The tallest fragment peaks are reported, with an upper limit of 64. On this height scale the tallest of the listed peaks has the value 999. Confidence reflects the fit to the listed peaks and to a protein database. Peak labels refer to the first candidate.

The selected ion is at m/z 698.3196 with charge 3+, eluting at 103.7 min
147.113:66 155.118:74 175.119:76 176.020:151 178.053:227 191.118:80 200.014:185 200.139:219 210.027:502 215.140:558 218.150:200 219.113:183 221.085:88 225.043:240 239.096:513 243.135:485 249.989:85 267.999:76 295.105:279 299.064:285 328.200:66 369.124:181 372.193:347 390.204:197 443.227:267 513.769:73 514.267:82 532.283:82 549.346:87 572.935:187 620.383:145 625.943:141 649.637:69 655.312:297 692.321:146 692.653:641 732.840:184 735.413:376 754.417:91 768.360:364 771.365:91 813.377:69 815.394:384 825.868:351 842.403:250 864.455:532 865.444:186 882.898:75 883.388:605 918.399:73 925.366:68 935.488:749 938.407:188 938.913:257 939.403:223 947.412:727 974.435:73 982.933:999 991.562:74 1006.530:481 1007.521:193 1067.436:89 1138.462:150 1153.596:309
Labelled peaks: y10 (925.366), y12 +AA (1067.436), y13 +A (1138.462), b2 +KA (200.139), b3 +Q (328.200), b4 +D (443.227), b8 (771.365), b9 +A (842.403), b11++ +IA (513.769), parent-H2O+++ (692.321), parent-NH3+++ (692.653), b11++ iso1 (514.267)
Sequences that fit:
  KAQDDAAAAIAAAAAAPAEASAE with a calcium ion in place of two protons (+37.947 Da); the site is not settled (0.40)
Measured neutral mass: 2091.937 Da

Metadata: Proteolysis was carried out with trypsin. Spectrometer: Q Exactive.